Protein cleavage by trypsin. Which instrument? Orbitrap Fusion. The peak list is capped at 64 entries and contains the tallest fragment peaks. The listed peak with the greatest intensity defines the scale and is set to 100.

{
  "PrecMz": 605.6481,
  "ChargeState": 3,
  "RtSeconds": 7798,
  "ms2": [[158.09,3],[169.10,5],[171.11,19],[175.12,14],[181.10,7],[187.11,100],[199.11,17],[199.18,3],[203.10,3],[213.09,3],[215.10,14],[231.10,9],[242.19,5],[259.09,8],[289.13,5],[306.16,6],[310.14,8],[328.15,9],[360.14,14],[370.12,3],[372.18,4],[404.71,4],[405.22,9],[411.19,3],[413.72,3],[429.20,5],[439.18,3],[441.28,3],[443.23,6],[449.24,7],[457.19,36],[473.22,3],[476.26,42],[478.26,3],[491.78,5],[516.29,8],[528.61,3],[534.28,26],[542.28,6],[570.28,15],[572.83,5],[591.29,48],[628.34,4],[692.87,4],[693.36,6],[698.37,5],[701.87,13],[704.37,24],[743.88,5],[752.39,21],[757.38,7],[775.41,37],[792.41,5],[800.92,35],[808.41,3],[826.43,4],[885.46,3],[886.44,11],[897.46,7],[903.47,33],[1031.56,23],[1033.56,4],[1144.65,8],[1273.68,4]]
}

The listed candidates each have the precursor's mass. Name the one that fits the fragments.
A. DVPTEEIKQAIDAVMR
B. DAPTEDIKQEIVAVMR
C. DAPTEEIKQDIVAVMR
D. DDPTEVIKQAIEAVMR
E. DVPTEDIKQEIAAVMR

The answer is A, DVPTEEIKQAIDAVMR.

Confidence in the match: very strong
Ion assignments: 158.09 -> y1-17; 171.11 -> int AV; 175.12 -> y1; 181.10 -> int PT-18; 187.11 -> a2; 199.11 -> int PT; 203.10 -> int TE-28; 213.09 -> int TE-18; 215.10 -> b2; 231.10 -> int TE; 242.19 -> int IK; 259.09 -> int EE; 289.13 -> y2-17; 306.16 -> y2; 310.14 -> int PTE-18; 328.15 -> int PTE; 360.14 -> int TEE; 372.18 -> int EEI; 405.22 -> y3; 441.28 -> int IKQA; 443.23 -> y8-18^2; 457.19 -> int PTEE; 473.22 -> int TEEI; 476.26 -> y4; 516.29 -> y9^2; 534.28 -> y14^3; 570.28 -> int PTEEI; 572.83 -> y10^2; 591.29 -> y5; 628.34 -> y11-18^2; 692.87 -> y12-18^2; 693.36 -> y12-17^2; 698.37 -> int PTEEIK; 701.87 -> y12^2; 704.37 -> y6; 743.88 -> y13-17^2; 752.39 -> y13^2; 775.41 -> y7; 792.41 -> y14-17^2; 800.92 -> y14^2; 885.46 -> y8-18; 886.44 -> y8-17; 903.47 -> y8; 1031.56 -> y9; 1144.65 -> y10; 1273.68 -> y11